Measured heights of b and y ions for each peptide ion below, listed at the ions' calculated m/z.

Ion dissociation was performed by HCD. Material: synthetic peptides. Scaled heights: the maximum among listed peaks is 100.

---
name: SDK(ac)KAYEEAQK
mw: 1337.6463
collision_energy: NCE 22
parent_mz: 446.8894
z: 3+
mz: [147.113, 203.066, 275.171, 286.656, 302.650, 346.208, 368.187, 373.172, 384.182, 432.709, 475.251, 483.748, 497.230, 532.748, 568.801, 572.304, 604.294, 626.314, 735.367, 767.357, 838.394, 864.410]
rel_int: [8.00, 23.00, 3.00, 2.00, 1.00, 9.00, 9.00, 6.00, 7.00, 11.00, 25.00, 18.01, 6.00, 5.00, 100.00, 8.00, 29.00, 49.00, 6.00, 10.00, 6.00, 2.00]
label: ["y1", "b2", "y2", "b5++", "y5++", "y3", "b6++", "b3", "y6++", "b7++", "y4", "y8++", "b8++", "b9++", "y9++", "b5", "y5", "y10++", "b6", "y6", "y7", "b7"]

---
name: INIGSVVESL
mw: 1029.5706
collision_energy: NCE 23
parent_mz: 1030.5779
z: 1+
mz: [219.134, 228.134, 341.218, 348.177, 398.240, 447.245, 485.272, 546.313, 584.340, 633.345, 683.409, 690.367, 803.451, 812.451, 899.483, 917.494]
rel_int: [2.00, 7.00, 5.00, 5.00, 6.00, 7.00, 11.00, 10.00, 89.01, 9.00, 91.02, 21.00, 41.99, 100.00, 54.98, 8.00]
label: ["y2", "b2", "b3", "y3", "b4", "y4", "b5", "y5", "b6", "y6", "b7", "y7", "y8", "b8", "b9", "y9"]

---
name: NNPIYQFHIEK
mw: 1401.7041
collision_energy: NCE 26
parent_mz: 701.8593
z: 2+
mz: [147.113, 229.093, 276.155, 326.146, 389.239, 439.230, 482.748, 526.298, 587.816, 602.293, 644.838, 673.367, 730.352, 801.425, 964.489, 1014.479, 1077.573, 1127.563, 1174.625, 1256.606]
rel_int: [4.00, 34.01, 6.00, 9.00, 6.00, 7.00, 3.00, 9.00, 100.00, 2.00, 9.00, 9.00, 1.00, 15.00, 48.00, 2.00, 11.00, 2.00, 74.02, 2.00]
label: ["y1", "b2", "y2", "b3", "y3", "b4", "y7++", "y4", "y9++", "b5", "y10++", "y5", "b6", "y6", "y7", "b8", "y8", "b9", "y9", "b10"]

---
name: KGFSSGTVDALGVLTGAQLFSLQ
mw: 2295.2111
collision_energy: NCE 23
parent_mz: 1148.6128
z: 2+
mz: [147.076, 260.160, 347.193, 494.261, 607.345, 735.404, 764.394, 781.415, 845.444, 863.462, 879.421, 901.986, 950.458, 964.510, 975.520, 1019.036, 1063.542, 1075.578, 1077.594, 1219.632, 1332.716]
rel_int: [47.00, 43.99, 21.00, 40.99, 16.00, 23.00, 39.99, 20.00, 40.99, 18.01, 18.99, 100.00, 20.00, 32.01, 71.00, 38.99, 26.00, 54.98, 38.99, 43.99, 36.01]
label: ["y1", "y2", "y3", "y4", "y5", "y6", "b8", "b17++", "b18++", "y8", "b9", "b19++", "b10", "y9", "b20++", "b21++", "b11", "b22++", "y10", "b13", "b14"]

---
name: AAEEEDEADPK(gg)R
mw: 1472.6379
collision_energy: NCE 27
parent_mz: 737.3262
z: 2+
mz: [143.081, 175.119, 272.124, 401.167, 417.257, 514.310, 530.209, 537.247, 601.768, 629.337, 645.236, 666.289, 700.374, 701.808, 774.279, 829.416, 845.316, 944.443, 960.343, 1073.486, 1202.528, 1299.534, 1331.571]
rel_int: [18.99, 12.00, 18.01, 18.01, 2.00, 100.00, 12.00, 1.00, 9.00, 37.99, 13.00, 22.00, 40.99, 7.00, 15.00, 29.00, 8.00, 54.98, 22.00, 43.99, 24.00, 5.00, 6.00]
label: ["b2", "y1", "b3", "b4", "y2", "y3", "b5", "y8++", "y9++", "y4", "b6", "y10++", "y5", "y11++", "b7", "y6", "b8", "y7", "b9", "y8", "y9", "b11", "y10"]

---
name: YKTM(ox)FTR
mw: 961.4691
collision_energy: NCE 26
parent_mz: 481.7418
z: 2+
mz: [175.119, 276.167, 292.166, 336.163, 393.213, 400.210, 423.235, 570.270, 671.318, 799.413]
rel_int: [4.00, 2.00, 35.01, 2.00, 4.00, 41.99, 5.00, 10.00, 100.00, 5.00]
label: ["y1", "y2", "b2", "y5++", "b3", "y6++", "y3", "y4", "y5", "y6"]

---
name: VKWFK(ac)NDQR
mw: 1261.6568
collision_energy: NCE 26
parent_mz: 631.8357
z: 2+
mz: [175.119, 228.171, 303.178, 414.250, 418.204, 518.254, 532.247, 561.318, 582.301, 702.353, 731.424, 845.467, 849.421, 960.494, 1035.501, 1088.552]
rel_int: [3.00, 28.00, 47.00, 14.00, 2.00, 18.01, 10.00, 2.00, 33.01, 18.99, 3.00, 1.00, 37.99, 24.00, 100.00, 1.00]
label: ["y1", "b2", "y2", "b3", "y3", "y7++", "y4", "b4", "y8++", "y5", "b5", "b6", "y6", "b7", "y7", "b8"]

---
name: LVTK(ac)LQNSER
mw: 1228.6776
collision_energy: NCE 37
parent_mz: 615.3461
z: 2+
mz: [175.119, 213.160, 304.162, 314.207, 391.194, 458.746, 484.313, 505.237, 509.270, 633.295, 746.379, 916.485, 1017.532, 1116.601]
rel_int: [18.99, 28.00, 4.00, 3.00, 10.00, 4.00, 3.00, 25.00, 4.00, 56.01, 97.02, 34.01, 100.00, 7.00]
label: ["y1", "b2", "y2", "b3", "y3", "y7++", "b4", "y4", "y8++", "y5", "y6", "y7", "y8", "y9"]

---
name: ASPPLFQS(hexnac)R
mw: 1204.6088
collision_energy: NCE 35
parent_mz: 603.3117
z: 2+
mz: [159.076, 175.119, 353.182, 465.230, 475.751, 524.277, 593.289, 613.334, 740.357, 853.441, 950.494, 1047.547]
rel_int: [6.00, 8.00, 2.00, 4.00, 6.00, 75.98, 7.00, 2.00, 21.00, 22.00, 100.00, 17.00]
label: ["b2", "y1", "b4", "y2", "y6++", "y7++", "y3", "b6", "y4", "y5", "y6", "y7"]

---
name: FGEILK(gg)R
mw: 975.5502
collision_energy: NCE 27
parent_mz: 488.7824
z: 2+
mz: [175.119, 205.097, 322.216, 334.140, 386.737, 415.248, 417.257, 447.224, 530.341, 643.425, 772.468, 802.446, 829.489]
rel_int: [25.00, 54.98, 7.00, 71.00, 8.00, 14.00, 41.99, 16.00, 100.00, 68.99, 43.99, 4.00, 79.98]
label: ["y1", "b2", "y4++", "b3", "y5++", "y6++", "y2", "b4", "y3", "y4", "y5", "b6", "y6"]